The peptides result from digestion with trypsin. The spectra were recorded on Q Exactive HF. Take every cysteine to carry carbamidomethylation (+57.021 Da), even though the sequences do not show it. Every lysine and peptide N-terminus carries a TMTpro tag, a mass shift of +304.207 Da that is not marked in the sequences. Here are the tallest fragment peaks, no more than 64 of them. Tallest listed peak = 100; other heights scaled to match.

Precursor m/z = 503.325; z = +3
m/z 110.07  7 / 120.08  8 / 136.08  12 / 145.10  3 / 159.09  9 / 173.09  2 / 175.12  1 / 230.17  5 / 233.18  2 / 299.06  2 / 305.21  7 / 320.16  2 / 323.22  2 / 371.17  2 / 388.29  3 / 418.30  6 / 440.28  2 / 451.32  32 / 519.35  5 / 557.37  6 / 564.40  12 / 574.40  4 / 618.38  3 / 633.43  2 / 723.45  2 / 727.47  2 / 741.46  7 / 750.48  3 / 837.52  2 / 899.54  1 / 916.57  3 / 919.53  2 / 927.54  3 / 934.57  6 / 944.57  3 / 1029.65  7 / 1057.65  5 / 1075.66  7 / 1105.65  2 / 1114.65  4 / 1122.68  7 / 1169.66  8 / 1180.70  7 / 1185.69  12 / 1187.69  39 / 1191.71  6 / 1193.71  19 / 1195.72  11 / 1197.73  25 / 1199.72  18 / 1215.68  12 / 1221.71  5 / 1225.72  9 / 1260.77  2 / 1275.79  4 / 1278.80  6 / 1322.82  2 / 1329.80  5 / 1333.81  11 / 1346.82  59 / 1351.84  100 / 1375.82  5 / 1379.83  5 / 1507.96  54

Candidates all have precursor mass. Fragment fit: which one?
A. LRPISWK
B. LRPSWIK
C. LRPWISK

(B)

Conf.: high
Peak annotations: 451.32 -> y_1, 564.40 -> y_2, 750.48 -> y_3, 837.52 -> y_4, 934.57 -> y_5, 418.30 -> b_1, 574.40 -> b_2, 944.57 -> b_5, 1057.65 -> b_6, 557.37 -> b_2-17, 741.46 -> b_4-17, 927.54 -> b_5-17, 916.57 -> a_5, 1029.65 -> a_6, 1507.96 -> precursor, 159.09 -> Imm-W, 305.21 -> cleaved tag